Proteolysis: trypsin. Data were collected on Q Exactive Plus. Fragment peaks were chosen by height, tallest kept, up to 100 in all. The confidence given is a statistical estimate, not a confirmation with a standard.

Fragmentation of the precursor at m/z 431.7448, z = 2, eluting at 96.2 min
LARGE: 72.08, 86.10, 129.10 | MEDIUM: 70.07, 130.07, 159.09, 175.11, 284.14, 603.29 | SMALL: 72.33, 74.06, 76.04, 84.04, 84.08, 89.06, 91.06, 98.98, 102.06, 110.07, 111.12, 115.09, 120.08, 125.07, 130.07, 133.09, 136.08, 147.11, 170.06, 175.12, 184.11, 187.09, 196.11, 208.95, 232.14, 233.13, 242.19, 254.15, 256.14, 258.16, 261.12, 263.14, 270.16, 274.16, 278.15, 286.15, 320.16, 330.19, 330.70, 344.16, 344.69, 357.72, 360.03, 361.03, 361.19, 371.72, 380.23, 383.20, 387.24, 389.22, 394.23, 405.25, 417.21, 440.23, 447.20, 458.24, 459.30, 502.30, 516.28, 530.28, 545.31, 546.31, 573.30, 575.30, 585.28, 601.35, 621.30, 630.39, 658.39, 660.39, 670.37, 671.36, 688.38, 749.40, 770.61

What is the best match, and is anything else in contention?
LKYPWVG (very high)

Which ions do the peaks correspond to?
- 72.08: V immonium
- 86.10: L/I immonium
- 70.07: P immonium
- 284.14: internal PW
- 159.09: W immonium
- 175.11: y2
- 447.20: internal YPW
- 688.38: b5
- 575.30: internal KYPW
- 136.08: Y immonium
- 84.08: K-NH3 immonium
- 242.19: b2
- 405.25: b3
- 344.69: b5 2+
- 256.14: internal PW-CO
- 261.12: internal YP
- 671.36: b5-NH3
- 383.20: internal PWV
- 76.04: y1
- 458.24: y4
- 621.30: y5
- 233.13: internal YP-CO
- 286.15: internal WV
- 660.39: a5
- 387.24: b3-H2O
- 389.22: internal KYP
- 670.37: b5-H2O
- 502.30: b4
- 440.23: y4-H2O
- 258.16: internal WV-CO
- 361.19: y3
- 749.40: y6
- 394.23: b6 2+